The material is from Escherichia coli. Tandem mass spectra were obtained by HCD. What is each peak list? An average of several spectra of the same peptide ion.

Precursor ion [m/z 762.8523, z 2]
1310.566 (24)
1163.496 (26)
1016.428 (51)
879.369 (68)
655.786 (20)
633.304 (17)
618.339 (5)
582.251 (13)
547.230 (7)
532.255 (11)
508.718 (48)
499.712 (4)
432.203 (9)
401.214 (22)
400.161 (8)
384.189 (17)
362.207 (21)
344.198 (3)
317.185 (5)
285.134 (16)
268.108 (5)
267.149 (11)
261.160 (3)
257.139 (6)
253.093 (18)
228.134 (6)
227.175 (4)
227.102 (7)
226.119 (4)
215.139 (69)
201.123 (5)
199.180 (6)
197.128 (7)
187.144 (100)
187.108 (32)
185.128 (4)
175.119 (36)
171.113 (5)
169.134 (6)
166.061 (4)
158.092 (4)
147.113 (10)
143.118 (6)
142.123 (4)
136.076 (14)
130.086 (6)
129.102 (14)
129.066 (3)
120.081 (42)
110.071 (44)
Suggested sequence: TIFFHDMTMPER - secure, 99%
Chemical formula: C68H101N17O19S2 | Monoisotopic mass: 1523.6901 Da | Intensity explained: 82% | Bonds covered: 8 of 11 | Protein's organism: Escherichia coli
Peak identities:
* 175.119 = y1
* 401.214 = y3
* 532.255 = y4
* 633.304 = y5
* 879.369 = y7
* 1016.428 = y8
* 508.718 = y8(2+)
* 1163.496 = y9
* 582.251 = y9(2+)
* 1310.566 = y10
* 655.786 = y10(2+)
* 215.139 = b2
* 362.207 = b3
* 158.092 = y1-NH3
* 384.189 = y3-NH3
* 499.712 = y8-H2O(2+)
* 197.128 = b2-H2O
* 344.198 = b3-H2O
* 187.144 = a2
* 227.102 = int PE
* 253.093 = int HD
* 257.139 = int FH-CO
* 261.160 = int IF
* 285.134 = int FH
* 400.161 = int FHD
* 432.203 = int FFH
* 547.230 = int FFHD
* 110.071 = imm. H
* 120.081 = imm. F